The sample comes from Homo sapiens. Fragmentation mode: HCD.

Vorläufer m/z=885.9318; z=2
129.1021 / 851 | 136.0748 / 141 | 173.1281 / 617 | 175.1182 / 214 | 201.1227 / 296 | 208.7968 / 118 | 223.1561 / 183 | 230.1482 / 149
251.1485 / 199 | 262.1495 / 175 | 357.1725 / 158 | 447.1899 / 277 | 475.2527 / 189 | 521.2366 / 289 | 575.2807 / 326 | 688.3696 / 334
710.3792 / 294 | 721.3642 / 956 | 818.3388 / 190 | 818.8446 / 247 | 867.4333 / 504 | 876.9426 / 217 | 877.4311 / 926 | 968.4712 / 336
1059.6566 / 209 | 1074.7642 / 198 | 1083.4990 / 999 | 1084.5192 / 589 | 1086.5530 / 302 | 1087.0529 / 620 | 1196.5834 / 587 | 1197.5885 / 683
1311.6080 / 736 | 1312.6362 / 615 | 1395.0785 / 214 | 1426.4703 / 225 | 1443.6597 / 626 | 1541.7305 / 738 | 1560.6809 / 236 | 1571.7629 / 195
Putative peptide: KTVMDIDTSGTFNVSR
Confidence: high, 90%
Calculated monoisotopic mass: 1769.8618 Da
Error: -7.2 ppm
Explained intensity: 38%
Bonds covered: 8 of 15
From protein: Peroxisomal 2,4-dienoyl-CoA reductase [(3E)-enoyl-CoA-producing] (DECR2, Q9NUI1)
Taxon: Homo sapiens
Neutral mass: 1769.849 Da
Order taken from the database: K1-T2, V3-M4, S9-V14
Peak annotations: {"175.1182": "y1+ +R", "262.1495": "y2+ +S", "867.4333": "y8+", "968.4712": "y9+ +T", "1083.4990": "y10+ +D", "1196.5834": "y11+ +I", "1311.6080": "y12+ +D", "1541.7305": "y14+ +VM", "230.1482": "b2+ +KT", "575.2807": "b5+ +VMD", "688.3696": "b6+ +I", "447.1899": "int. TVMD", "1197.5885": "y11+ isotope"}